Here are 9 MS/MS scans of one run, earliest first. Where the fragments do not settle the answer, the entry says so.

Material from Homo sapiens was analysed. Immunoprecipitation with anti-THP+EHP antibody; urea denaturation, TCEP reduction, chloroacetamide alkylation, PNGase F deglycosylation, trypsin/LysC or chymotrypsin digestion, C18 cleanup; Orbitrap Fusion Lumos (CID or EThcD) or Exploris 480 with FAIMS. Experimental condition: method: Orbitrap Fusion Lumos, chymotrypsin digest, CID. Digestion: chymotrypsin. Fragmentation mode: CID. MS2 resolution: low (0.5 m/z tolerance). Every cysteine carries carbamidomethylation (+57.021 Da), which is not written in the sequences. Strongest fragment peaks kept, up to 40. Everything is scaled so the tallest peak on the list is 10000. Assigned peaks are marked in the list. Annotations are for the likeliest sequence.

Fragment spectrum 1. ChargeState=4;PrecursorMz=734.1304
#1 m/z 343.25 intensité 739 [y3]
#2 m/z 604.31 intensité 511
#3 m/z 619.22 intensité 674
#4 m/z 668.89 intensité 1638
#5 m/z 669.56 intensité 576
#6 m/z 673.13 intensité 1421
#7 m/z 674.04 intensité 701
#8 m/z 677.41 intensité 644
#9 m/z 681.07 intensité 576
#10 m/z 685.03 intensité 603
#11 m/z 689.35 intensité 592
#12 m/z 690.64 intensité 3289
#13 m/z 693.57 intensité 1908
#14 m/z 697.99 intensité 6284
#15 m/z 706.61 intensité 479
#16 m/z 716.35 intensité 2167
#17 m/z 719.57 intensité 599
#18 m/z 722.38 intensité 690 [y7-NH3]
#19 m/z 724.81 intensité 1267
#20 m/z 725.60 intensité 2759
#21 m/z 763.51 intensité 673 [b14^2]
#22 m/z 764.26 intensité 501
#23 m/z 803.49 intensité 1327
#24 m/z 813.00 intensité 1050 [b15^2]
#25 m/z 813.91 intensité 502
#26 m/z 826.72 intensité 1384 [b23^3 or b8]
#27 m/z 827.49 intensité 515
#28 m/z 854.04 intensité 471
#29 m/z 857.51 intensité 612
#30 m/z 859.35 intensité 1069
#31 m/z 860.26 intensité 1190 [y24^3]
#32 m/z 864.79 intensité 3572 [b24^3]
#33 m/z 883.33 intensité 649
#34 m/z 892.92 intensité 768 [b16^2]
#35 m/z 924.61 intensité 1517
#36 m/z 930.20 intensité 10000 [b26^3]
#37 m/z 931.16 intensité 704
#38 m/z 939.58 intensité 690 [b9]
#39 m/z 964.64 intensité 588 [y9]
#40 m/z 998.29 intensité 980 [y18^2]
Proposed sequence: INKAVGDKLPECEAVCGKPKNPANPVQ 90%
Precursor error: +0.9 ppm

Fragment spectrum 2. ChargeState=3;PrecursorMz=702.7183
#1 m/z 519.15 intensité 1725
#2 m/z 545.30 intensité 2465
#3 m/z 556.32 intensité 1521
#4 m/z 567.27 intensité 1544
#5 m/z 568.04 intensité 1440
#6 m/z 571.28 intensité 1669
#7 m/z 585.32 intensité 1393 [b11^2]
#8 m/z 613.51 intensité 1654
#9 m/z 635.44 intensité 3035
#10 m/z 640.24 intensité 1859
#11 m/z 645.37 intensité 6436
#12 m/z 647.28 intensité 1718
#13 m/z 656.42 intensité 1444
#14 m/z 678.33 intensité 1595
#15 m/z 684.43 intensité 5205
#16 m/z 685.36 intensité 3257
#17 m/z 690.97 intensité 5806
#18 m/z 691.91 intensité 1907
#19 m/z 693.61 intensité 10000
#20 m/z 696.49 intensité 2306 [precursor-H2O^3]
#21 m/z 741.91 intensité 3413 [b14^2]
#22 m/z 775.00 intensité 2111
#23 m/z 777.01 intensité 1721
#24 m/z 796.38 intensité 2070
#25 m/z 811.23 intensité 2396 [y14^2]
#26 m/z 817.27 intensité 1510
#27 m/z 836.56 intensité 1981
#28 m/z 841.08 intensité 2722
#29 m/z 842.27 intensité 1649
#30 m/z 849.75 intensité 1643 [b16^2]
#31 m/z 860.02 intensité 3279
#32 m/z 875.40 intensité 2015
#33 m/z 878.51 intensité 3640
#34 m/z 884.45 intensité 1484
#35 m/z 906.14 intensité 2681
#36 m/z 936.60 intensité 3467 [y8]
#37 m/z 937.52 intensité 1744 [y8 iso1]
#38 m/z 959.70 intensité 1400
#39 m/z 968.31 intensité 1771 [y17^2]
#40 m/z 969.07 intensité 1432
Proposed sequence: AVSVKSRITINPDTSKNQF at M+1 98%
Organism: Homo sapiens

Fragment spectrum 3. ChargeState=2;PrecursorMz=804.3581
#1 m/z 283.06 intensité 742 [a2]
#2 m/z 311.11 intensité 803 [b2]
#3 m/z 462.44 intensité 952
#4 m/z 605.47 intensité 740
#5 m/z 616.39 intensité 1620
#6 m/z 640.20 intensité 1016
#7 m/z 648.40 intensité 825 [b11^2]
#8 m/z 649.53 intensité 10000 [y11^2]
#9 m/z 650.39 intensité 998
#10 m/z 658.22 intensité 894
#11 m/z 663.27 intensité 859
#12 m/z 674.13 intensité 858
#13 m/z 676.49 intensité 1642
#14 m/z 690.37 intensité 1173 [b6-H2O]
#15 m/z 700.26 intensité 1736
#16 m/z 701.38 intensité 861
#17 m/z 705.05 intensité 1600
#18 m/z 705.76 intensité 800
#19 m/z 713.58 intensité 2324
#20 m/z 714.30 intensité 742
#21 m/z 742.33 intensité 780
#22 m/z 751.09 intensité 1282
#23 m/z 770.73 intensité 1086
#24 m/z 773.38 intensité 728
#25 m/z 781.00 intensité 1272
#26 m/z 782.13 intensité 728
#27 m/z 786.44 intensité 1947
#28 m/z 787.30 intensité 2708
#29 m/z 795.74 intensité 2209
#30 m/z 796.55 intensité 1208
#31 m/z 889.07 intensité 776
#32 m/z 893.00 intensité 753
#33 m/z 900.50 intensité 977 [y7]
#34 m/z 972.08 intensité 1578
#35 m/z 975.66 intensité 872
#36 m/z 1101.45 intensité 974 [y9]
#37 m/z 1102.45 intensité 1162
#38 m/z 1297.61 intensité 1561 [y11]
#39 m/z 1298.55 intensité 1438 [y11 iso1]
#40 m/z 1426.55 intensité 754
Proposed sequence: YFPVSNTNEKDMY 90%
Precursor error: +2.7 ppm | Organism: Bos taurus

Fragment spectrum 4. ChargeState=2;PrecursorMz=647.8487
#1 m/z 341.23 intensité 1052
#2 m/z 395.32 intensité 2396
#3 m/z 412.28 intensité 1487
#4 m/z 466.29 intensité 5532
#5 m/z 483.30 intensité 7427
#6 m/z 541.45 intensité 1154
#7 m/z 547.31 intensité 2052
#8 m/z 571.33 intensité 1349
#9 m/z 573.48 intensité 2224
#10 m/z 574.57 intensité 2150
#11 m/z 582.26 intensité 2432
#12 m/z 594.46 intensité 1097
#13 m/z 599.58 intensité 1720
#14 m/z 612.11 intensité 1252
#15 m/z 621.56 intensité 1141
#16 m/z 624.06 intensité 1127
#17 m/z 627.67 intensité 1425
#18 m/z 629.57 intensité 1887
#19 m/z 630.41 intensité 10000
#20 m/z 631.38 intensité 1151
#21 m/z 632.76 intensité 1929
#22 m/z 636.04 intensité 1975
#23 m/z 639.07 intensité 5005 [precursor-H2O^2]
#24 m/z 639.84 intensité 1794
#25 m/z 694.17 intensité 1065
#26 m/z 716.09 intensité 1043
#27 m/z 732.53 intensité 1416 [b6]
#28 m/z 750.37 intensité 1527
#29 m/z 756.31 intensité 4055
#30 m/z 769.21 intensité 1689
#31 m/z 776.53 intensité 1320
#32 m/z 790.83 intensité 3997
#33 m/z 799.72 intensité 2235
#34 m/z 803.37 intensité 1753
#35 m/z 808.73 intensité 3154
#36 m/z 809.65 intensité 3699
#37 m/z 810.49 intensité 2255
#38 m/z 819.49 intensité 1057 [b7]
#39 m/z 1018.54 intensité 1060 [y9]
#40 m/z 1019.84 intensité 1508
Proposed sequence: IYLDKVSN(deam)QTL 60%; alternatively IYLDKVSNQ(deam)TL 30%
Organism: Homo sapiens

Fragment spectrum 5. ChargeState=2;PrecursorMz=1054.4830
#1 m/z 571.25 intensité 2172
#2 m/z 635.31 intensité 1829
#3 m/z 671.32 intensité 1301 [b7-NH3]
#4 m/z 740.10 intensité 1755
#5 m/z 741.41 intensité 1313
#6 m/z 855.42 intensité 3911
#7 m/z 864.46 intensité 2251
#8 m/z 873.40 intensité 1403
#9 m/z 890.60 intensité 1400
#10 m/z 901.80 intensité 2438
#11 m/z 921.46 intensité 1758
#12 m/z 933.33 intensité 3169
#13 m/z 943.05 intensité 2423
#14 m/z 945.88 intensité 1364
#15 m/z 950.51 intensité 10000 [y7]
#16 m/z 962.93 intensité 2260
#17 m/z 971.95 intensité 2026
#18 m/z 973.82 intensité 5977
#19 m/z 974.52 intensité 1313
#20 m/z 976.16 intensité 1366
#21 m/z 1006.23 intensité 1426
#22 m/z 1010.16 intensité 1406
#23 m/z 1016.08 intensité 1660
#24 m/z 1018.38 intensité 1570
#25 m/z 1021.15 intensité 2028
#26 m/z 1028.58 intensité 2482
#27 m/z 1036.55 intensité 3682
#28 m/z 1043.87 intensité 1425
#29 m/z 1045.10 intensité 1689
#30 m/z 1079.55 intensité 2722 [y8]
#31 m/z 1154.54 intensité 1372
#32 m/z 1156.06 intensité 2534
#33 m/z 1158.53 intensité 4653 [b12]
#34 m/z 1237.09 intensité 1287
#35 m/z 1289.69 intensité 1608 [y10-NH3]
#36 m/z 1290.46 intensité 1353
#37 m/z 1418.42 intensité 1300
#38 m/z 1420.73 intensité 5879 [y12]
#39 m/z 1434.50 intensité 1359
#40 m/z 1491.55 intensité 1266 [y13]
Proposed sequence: VSACQAAGGQVEPWRN(deam)ETF 85%
Precursor error: +4.1 ppm | Organism: Homo sapiens

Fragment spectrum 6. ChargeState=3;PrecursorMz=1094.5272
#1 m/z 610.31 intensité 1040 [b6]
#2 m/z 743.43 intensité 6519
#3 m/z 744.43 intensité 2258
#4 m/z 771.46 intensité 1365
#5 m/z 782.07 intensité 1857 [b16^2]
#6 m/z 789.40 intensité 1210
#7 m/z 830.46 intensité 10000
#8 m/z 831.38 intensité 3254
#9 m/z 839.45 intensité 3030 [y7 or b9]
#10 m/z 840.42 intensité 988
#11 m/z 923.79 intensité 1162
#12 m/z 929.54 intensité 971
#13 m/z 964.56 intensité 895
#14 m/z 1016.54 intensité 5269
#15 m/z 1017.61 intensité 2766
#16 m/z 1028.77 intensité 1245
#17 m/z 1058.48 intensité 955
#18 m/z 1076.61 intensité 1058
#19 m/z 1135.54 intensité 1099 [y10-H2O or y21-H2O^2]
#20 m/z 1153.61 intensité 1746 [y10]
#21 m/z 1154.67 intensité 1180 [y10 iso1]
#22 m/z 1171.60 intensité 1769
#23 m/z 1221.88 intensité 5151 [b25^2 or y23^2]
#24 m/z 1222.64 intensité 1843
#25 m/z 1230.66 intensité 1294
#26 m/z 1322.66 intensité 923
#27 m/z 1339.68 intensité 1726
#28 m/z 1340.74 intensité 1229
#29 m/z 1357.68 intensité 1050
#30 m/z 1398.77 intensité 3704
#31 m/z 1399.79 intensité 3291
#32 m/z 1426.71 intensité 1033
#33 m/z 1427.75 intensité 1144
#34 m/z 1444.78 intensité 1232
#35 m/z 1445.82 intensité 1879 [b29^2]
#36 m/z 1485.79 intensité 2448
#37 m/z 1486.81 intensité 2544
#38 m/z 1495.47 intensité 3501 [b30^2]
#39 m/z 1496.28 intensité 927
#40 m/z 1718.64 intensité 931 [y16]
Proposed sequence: TQPPSVSAAPGQKVTISCSGSSSNIGNNYVSW at M+1 85%
Organism: Homo sapiens

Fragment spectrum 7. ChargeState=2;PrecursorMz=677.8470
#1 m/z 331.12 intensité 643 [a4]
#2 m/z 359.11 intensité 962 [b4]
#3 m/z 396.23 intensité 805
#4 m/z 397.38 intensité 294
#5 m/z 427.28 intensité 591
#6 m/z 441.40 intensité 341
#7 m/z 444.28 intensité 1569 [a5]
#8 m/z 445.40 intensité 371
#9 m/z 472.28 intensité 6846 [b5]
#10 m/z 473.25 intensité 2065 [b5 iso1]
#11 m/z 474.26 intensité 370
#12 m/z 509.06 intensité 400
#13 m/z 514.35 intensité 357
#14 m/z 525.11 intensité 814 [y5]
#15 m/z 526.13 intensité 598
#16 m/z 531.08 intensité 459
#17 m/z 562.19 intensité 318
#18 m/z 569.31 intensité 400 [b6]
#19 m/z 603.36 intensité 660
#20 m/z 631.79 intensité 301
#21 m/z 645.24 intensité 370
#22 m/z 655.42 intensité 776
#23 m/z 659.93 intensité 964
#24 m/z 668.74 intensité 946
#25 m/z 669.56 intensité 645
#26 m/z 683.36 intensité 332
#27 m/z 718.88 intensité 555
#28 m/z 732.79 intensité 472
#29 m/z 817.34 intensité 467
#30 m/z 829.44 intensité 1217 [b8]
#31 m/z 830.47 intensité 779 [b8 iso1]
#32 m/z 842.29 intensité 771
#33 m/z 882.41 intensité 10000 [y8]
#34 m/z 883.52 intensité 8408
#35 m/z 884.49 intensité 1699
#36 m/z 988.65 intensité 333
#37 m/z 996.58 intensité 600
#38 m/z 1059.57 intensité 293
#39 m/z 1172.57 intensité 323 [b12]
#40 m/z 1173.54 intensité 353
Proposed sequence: MGGIIPIFGTANY at M+1 70%; alternatively MGGIIPIFGTAN(deam)Y 15%

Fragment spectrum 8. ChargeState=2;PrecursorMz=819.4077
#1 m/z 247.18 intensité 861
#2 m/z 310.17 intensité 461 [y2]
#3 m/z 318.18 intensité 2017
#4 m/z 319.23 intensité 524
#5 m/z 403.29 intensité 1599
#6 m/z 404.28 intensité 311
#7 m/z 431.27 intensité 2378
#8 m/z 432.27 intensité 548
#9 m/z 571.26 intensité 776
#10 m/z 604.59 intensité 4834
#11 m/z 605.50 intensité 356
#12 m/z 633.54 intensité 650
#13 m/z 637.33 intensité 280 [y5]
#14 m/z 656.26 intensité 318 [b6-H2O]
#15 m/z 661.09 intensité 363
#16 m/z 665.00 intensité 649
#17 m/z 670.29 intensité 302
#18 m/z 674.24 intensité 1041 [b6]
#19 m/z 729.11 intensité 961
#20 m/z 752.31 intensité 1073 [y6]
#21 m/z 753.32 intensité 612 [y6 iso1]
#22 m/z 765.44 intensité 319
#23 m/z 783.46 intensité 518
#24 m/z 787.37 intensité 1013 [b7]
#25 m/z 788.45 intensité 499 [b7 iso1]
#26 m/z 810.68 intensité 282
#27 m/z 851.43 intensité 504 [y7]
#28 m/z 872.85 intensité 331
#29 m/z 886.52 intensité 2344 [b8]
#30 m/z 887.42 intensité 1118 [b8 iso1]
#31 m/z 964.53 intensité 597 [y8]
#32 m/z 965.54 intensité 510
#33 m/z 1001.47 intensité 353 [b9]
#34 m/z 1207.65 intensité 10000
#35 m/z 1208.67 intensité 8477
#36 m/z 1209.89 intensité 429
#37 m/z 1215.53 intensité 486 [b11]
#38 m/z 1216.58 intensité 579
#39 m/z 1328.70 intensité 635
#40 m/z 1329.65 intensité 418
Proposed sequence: EYPGQVLVDDVLQY 90%
Precursor error: +1.5 ppm | Organism: Homo sapiens

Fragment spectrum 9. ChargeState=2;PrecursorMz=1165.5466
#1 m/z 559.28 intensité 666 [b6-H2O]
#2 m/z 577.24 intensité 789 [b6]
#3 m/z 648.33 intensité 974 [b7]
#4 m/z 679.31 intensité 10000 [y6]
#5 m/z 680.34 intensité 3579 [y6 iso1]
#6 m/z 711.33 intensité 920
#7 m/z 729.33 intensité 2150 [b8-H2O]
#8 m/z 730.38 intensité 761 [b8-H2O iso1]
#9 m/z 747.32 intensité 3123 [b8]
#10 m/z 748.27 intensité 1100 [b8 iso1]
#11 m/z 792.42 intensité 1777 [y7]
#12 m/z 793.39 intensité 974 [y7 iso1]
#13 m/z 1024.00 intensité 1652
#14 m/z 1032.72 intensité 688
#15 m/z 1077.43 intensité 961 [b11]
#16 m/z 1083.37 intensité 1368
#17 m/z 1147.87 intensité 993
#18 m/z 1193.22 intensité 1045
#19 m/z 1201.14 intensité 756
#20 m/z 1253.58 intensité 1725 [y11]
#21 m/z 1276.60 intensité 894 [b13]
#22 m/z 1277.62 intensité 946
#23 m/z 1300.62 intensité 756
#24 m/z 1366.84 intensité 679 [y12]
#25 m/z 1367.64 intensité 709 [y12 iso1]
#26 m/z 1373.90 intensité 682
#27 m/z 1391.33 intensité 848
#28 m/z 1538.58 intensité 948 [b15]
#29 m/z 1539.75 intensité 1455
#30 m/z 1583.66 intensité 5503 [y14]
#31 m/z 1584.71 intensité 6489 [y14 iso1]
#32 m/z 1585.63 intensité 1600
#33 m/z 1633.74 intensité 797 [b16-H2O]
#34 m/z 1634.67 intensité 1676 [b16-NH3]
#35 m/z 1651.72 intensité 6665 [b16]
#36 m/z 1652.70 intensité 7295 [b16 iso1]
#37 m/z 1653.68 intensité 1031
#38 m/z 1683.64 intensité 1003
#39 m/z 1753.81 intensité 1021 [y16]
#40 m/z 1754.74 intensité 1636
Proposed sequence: SDTSSVAVGCLAQDFLPDSITF 90%
Precursor error: +0.1 ppm | Organism: Homo sapiens